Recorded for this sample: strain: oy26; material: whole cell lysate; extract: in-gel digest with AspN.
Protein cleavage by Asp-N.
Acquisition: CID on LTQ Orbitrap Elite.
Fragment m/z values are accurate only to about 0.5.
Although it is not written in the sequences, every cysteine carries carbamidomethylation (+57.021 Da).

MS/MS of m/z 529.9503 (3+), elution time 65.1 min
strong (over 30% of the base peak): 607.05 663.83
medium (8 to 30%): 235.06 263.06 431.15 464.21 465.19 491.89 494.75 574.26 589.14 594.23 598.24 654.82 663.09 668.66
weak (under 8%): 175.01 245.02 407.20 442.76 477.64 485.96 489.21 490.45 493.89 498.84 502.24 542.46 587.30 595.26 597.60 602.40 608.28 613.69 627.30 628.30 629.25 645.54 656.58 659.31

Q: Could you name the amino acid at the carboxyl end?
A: Leucine or isoleucine, i.e. L/I.

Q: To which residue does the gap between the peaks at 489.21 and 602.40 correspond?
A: It works out to 113.19, which fits leucine or isoleucine (L/I) (residue mass 113.08).

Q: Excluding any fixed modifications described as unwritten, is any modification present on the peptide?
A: The answer is no.

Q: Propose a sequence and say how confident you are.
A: DFIEEHSKLTKQL
Confidence: 99%

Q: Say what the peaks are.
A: a2+ at 235.06, b2+ at 263.06, y4+ at 489.21, y12+++ at 491.89, b8++ at 493.89, y9++ at 542.46, y5+ at 602.40, y10++ at 607.05, y11++ at 663.83

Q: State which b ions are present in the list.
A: b2 and b8.

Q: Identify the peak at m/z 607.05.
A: The ion y10++ accounts for m/z 607.05: the last 10 residues (EEHSKLTKQL), charge 2+.

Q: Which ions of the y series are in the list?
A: y4, y5, y9, y10, y11 and y12.

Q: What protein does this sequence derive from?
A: Intracellular protein transport protein uso1 (uso1, Q09857), residues 730 to 742.